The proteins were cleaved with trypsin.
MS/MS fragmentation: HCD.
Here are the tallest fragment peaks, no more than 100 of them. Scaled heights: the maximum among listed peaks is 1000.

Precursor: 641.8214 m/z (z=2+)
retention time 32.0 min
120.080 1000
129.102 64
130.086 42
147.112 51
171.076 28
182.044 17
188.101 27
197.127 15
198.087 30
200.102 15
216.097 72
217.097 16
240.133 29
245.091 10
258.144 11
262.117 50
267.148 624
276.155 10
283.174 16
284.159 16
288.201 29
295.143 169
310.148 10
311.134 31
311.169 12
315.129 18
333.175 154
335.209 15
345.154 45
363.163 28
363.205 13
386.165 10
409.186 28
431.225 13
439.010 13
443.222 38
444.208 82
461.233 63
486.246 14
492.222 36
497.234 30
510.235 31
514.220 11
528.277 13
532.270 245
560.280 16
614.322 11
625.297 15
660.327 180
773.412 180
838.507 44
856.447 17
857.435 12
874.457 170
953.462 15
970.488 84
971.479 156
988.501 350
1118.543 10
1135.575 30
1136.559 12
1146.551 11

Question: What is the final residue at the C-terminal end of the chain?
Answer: K (lysine).

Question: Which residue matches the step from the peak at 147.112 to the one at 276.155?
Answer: The gap comes to 129.043. The residue that fits is glutamate (E), residue mass 129.043.

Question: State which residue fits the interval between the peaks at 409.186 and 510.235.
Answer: Subtraction gives 101.049, which matches the residue mass of threonine (T) (101.048).

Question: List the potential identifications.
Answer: FFNTLQAQGEK
Reliability: confident

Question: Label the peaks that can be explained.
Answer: 120.08 -> immonium F, 129.10 -> y1-H2O, 130.09 -> y1-NH3, 147.11 -> y1, 188.10 -> int(NT-CO), 198.09 -> int(NT-H2O), 200.10 -> int(QA), 216.10 -> int(NT), 217.10 -> int(NT) iso1, 258.14 -> y2-H2O, 262.12 -> int(FN), 267.15 -> a2, 276.16 -> y2, 295.14 -> b2, 315.13 -> int(QGE), 333.18 -> y3, 345.15 -> int(FNT-H2O), 363.16 -> int(FNT), 386.17 -> int(AQGE), 409.19 -> b3, 443.22 -> y4-H2O, 444.21 -> y4-NH3, 461.23 -> y4, 486.25 -> y9-NH3++, 492.22 -> b4-H2O, 510.24 -> b4, 532.27 -> y5, 660.33 -> y6, 773.41 -> y7, 856.45 -> y8-H2O, 857.44 -> y8-NH3, 874.46 -> y8, 970.49 -> y9-H2O, 971.48 -> y9-NH3, 988.50 -> y9, 1135.58 -> y10

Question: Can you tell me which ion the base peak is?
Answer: You are looking at immonium F at m/z 120.080, which corresponds to the immonium ion of phenylalanine.

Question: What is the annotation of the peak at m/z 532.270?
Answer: The ion y5 gives the peak at m/z 532.270; it corresponds to the last 5 residues (AQGEK), charge 1+.

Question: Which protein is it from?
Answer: Zinc finger CCHC domain-containing protein 12 (ZCCHC12, Q6PEW1), residues 134 to 144 (other genes whose proteins hold it: 1).

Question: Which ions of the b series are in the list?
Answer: b2, b3 and b4.